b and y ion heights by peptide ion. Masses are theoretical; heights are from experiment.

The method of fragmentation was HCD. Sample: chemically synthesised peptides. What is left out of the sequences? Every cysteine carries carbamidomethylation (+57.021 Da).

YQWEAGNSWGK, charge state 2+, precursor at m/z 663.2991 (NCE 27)
147.11 <2> (y1)
204.13 <7> (y2)
292.13 <77> (b2)
390.21 <5> (y3)
477.25 <5> (y4)
478.21 <7> (b3)
517.74 <5> (y9(2+))
581.77 <3> (y10(2+))
591.29 <3> (y5)
607.25 <5> (b4)
648.31 <21> (y6)
678.29 <2> (b5)
719.35 <32> (y7)
848.39 <30> (y8)
1034.47 <100> (y9)

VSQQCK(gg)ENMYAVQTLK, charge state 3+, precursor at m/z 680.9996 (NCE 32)
147.11 <29> (y1)
187.11 <18> (b2)
260.20 <11> (y2)
315.17 <12> (b3)
361.24 <25> (y3)
443.22 <13> (b4)
489.30 <37> (y4)
588.37 <31> (y5)
659.41 <100> (y6)
719.87 <6> (y11(2+))
799.89 <8> (y12(2+))
822.47 <94> (y7)
845.39 <6> (b6)
953.51 <28> (y8)
974.44 <11> (b7)
1067.56 <23> (y9)
1196.60 <16> (y10)
1438.74 <6> (y11)

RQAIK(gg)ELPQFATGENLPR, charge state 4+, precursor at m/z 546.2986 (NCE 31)
175.12 <16> (y1)
193.13 <3> (y3(2+))
272.17 <84> (y2)
285.17 <5> (b2)
343.19 <4> (y6(2+))
356.20 <29> (b3)
385.26 <30> (y3)
393.56 <3> (b9(3+))
393.71 <12> (y7(2+))
420.74 <11> (b6(2+))
429.23 <3> (y8(2+))
469.29 <74> (b4)
477.28 <36> (b7(2+))
499.30 <92> (y4)
525.81 <12> (b8(2+))
589.84 <82> (b9(2+))
615.32 <14> (y11(2+))
628.34 <30> (y5)
663.37 <53> (b10(2+))
685.36 <86> (y6)
698.89 <30> (b11(2+))
711.43 <11> (b5)
749.41 <6> (b12(2+))
777.92 <11> (b13(2+))
786.41 <100> (y7)
840.47 <22> (b6)
842.44 <8> (b14(2+))
857.45 <30> (y8)
899.47 <7> (b15(2+))
953.55 <35> (b7)
1004.52 <15> (y9)

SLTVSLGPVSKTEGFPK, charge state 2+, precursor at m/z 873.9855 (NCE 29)
147.11 <4> (y1)
201.12 <25> (b2)
244.17 <64> (y2)
302.17 <37> (b3)
401.24 <5> (b4)
448.26 <15> (y4)
488.27 <12> (b5)
545.30 <4> (y10(2+))
573.81 <12> (y11(2+))
601.36 <4> (b6)
630.35 <6> (y12(2+))
658.38 <5> (b7)
673.87 <28> (y13(2+))
678.35 <9> (y6)
723.40 <21> (y14(2+))
773.93 <28> (y15(2+))
806.44 <3> (y7)
893.47 <10> (y8)
1089.59 <59> (y10)
1146.62 <100> (y11)
1259.70 <21> (y12)
1299.72 <5> (b13)
1346.73 <42> (y13)
1445.80 <5> (y14)
1503.81 <18> (b15)

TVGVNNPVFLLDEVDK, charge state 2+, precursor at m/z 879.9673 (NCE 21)
147.11 <5> (y1)
201.12 <22> (b2)
258.14 <22> (b3)
262.14 <15> (y2)
357.21 <28> (b4)
361.21 <8> (y3)
471.26 <15> (b5)
490.25 <10> (y4)
585.30 <23> (b6)
587.82 <4> (y10(2+))
605.28 <29> (y5)
644.84 <3> (y11(2+))
682.35 <2> (b7)
701.86 <11> (y12(2+))
718.36 <26> (y6)
751.40 <7> (y13(2+))
779.91 <100> (y14(2+))
781.42 <7> (b8)
829.44 <7> (y15(2+))
831.45 <27> (y7)
928.49 <5> (b9)
978.51 <34> (y8)
1041.57 <5> (b10)
1077.58 <8> (y9)
1154.66 <4> (b11)
1174.64 <97> (y10)
1269.68 <3> (b12)
1288.68 <27> (y11)
1398.73 <2> (b13)
1402.72 <53> (y12)
1497.79 <2> (b14)
1501.79 <3> (y13)
1558.81 <21> (y14)
1612.82 <2> (b15)

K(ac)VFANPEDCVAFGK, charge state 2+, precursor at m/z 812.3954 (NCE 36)
147.11 <8> (y1)
204.13 <35> (y2)
270.18 <100> (b2)
351.20 <33> (y3)
417.25 <48> (b3)
422.24 <40> (y4)
488.29 <7> (b4)
511.73 <7> (y9(2+))
521.31 <15> (y5)
602.33 <6> (b5)
681.34 <25> (y6)
796.37 <19> (y7)
925.41 <10> (y8)
1022.46 <76> (y9)
1136.50 <15> (y10)
1207.54 <9> (y11)
1354.61 <13> (y12)

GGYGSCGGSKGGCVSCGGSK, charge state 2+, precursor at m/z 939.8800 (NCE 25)
234.14 <11> (y2)
291.17 <14> (y3)
348.19 <30> (y4)
508.22 <31> (y5)
595.25 <62> (y6)
694.32 <16> (y7)
729.30 <38> (y15(2+))
772.82 <45> (y16(2+))
801.33 <99> (y17(2+))
854.35 <9> (y8)
866.83 <13> (b19(2+))
882.86 <42> (y18(2+))
911.37 <46> (y9)
968.39 <100> (y10)
1025.41 <10> (b12)
1096.49 <22> (y11)
1183.52 <17> (y12)
1240.54 <26> (y13)
1284.51 <47> (b14)
1297.56 <43> (y14)
1371.54 <18> (b15)
1457.59 <18> (y15)
1531.57 <9> (b16)
1601.65 <9> (y17)
1732.65 <11> (b19)

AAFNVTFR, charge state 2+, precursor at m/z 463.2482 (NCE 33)
143.08 <20> (b2)
175.12 <26> (y1)
290.15 <4> (b3)
322.19 <16> (y2)
392.21 <1> (y6(2+))
404.19 <2> (b4)
423.24 <59> (y3)
522.30 <55> (y4)
636.35 <100> (y5)
783.41 <69> (y6)
854.45 <11> (y7)

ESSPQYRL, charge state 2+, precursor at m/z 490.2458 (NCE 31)
132.10 <14> (y1)
217.08 <4> (b2)
288.20 <12> (y2)
338.69 <95> (y5(2+))
382.21 <9> (y6(2+))
451.27 <46> (y3)
579.32 <47> (y4)
676.38 <100> (y5)
763.41 <34> (y6)
850.44 <11> (y7)

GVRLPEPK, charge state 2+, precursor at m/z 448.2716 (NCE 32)
147.11 <12> (y1)
157.10 <2> (b2)
244.17 <63> (y2)
262.17 <8> (b5(2+))
313.20 <10> (b3)
326.69 <3> (b6(2+))
375.22 <2> (b7(2+))
426.28 <9> (b4)
470.26 <2> (y4)
523.34 <3> (b5)
583.34 <1> (y5)
652.38 <100> (b6)
739.45 <1> (y6)
749.43 <1> (b7)

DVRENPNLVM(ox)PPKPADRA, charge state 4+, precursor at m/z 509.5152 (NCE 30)
181.10 <2> (y3(2+))
215.10 <5> (b2)
246.16 <3> (y2)
265.14 <2> (y5(2+))
307.65 <6> (b5(2+))
329.19 <2> (y6(2+))
333.51 <2> (y9(3+))
356.17 <6> (b6(2+))
371.20 <2> (b3)
377.71 <3> (y7(2+))
413.20 <5> (b7(2+))
426.24 <60> (y8(2+))
469.74 <5> (b8(2+))
474.59 <41> (y13(3+))
499.76 <60> (y9(2+))
529.27 <18> (y5)
549.29 <44> (y10(2+))
605.83 <44> (y11(2+))
607.65 <6> (y16(3+))
614.29 <100> (b5)
657.37 <8> (y6)
662.86 <19> (y12(2+))
711.38 <4> (y13(2+))
754.42 <9> (y7)
825.38 <12> (b7)
851.47 <29> (y8)
998.51 <3> (y9)